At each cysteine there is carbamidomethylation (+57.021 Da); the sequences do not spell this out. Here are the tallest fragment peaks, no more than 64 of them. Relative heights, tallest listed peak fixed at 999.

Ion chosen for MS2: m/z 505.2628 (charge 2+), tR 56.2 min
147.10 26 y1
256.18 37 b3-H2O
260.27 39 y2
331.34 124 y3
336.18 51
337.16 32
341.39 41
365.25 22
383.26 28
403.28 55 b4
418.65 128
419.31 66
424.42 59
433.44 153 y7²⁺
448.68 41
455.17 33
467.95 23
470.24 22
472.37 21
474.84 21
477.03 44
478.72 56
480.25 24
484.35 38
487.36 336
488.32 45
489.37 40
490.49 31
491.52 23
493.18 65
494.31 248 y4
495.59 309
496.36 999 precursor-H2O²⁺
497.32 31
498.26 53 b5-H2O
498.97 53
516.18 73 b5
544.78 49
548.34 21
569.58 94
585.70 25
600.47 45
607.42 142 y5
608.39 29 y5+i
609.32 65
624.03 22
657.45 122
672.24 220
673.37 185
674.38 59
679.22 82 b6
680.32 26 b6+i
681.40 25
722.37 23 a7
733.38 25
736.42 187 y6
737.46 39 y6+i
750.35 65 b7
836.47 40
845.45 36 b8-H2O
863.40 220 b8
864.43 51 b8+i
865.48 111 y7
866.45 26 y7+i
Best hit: GSEELYAIK
Confidence: confident, 99%
Error: -1.7 ppm | Bond coverage: 7 of 8 | Stretches of unproven order: G1-S2

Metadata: The material is from Magallana gigas. Recorded for this sample: material: gill mitochondria; extract: phosphoprotein-enriched mitochondrial proteins. Digest: trypsin. The method of fragmentation was CID. The fragment scans are low resolution (about ±0.5 m/z).